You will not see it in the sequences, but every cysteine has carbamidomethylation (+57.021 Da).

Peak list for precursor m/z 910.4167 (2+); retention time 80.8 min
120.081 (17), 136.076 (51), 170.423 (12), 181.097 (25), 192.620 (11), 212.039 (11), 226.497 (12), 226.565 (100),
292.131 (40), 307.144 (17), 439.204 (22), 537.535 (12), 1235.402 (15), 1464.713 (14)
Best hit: YQFLDM[Oxidation]ETEQVLCK
P(correct): 60%
Precursor neutral mass: 1818.819 Da
Assigned peaks:
* 307.144 = y2
* 292.131 = b2
* 439.204 = b3
* 1464.713 = y12-CH4SO
* 120.081 = imm F
* 136.076 = imm Y

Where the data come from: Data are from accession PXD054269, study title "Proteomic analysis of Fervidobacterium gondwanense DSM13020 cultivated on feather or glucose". The sample originates from Fervidobacterium gondwanense DSM 13020. Recorded for this sample: strain: DSM 13020; genome: CP126501. Digest: trypsin. Data acquired on Orbitrap Exploris 480.